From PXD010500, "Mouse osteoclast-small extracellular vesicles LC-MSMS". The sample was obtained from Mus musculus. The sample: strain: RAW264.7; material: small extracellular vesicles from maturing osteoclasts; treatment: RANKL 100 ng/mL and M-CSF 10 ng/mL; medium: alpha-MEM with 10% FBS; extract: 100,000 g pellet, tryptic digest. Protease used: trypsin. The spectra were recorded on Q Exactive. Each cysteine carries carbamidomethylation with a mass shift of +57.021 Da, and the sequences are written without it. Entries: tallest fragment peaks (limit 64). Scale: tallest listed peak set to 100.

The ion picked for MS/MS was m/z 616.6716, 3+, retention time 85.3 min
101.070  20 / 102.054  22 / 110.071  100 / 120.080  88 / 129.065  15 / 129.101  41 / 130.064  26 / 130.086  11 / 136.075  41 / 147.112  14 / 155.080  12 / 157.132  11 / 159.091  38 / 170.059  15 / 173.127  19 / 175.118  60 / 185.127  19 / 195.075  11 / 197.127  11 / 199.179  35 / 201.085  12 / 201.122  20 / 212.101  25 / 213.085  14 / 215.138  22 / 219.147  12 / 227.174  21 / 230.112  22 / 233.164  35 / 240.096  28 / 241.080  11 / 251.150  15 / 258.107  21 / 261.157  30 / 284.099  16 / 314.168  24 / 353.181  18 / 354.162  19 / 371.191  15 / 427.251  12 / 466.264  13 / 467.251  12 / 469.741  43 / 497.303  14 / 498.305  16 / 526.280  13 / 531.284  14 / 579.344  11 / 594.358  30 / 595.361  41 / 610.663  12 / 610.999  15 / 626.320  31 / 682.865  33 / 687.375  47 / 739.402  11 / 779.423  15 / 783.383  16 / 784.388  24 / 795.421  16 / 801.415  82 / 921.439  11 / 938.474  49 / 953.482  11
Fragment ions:
175.118	y1
531.284	y4
687.375	y6
801.415	y7
938.474	y8
469.741	y8(2+)
526.280	y9(2+)
626.320	y11(2+)
682.865	y12(2+)
739.402	y13(2+)
258.107	b2
371.191	b3
784.388	y7-NH3
921.439	y8-NH3
240.096	b2-H2O
241.080	b2-NH3
353.181	b3-H2O
354.162	b3-NH3
466.264	b4-H2O
467.251	b4-NH3
579.344	b5-H2O
779.423	b7-H2O
101.070	a1
230.112	a2
610.663	precursor-H2O(3+)
157.132	internal-LA-CO
185.127	internal-LA
199.179	internal-LI-CO
201.085	internal-AE
227.174	internal-LI
251.150	internal-IH
314.168	internal-LAE
427.251	internal-ILAE
102.054	imm E
110.071	imm H
610.999	precursor-H2O(3+) 13C
Assignment: QELILAEIHNGVEQVR
Reliability: 99%
Mods: none
Elemental formula: C80H134N24O26
Monoisotopic mass: 1846.9901 Da
Explained intensity: 58%
Cleavages seen: 10 of 15
Source protein: Aminoacyl tRNA synthase complex-interacting multifunctional protein 1 (Aimp1, P31230)
Location: 64-79
Organism: Mus musculus